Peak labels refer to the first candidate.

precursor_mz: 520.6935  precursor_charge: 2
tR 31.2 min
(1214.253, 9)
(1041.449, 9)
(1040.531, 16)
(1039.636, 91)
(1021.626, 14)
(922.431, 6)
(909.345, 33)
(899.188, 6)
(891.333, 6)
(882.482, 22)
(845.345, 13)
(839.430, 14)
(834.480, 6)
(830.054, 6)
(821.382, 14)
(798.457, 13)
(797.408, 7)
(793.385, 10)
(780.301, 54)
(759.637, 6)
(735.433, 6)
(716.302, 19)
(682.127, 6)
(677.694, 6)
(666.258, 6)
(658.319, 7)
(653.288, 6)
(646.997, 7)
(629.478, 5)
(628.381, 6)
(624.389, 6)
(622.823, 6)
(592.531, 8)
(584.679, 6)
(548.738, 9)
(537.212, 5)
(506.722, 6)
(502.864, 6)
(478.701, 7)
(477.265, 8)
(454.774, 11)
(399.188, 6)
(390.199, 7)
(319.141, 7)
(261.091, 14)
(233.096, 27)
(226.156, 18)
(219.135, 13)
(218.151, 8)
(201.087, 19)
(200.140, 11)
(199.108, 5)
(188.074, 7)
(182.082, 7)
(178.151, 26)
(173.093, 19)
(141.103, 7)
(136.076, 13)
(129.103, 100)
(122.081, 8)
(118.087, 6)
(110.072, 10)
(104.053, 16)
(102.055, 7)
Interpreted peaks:
102.055,E immonium
104.053,M immonium
110.072,H immonium
136.076,Y immonium
182.082,y1
233.096,a2
261.091,b2
319.141,y2
537.212,y4
666.258,y5
716.302,y6-64
780.301,y6
845.345,y7-64
891.333,y7-18
909.345,y7
Match: MENEM[+15.9949]AHY [99%]
Modified residues: oxidation on M5
Cleavages seen: 6 of 7
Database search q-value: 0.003
Species: Homo sapiens
Measured neutral mass: 1039.372 Da

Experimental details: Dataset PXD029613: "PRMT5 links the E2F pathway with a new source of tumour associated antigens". The sample under study is from Homo sapiens. Sample conditions: strain: HCT116; material: colon cancer cells. These peptides were analyzed without prior protease digestion. MS instrument: Orbitrap Fusion Lumos.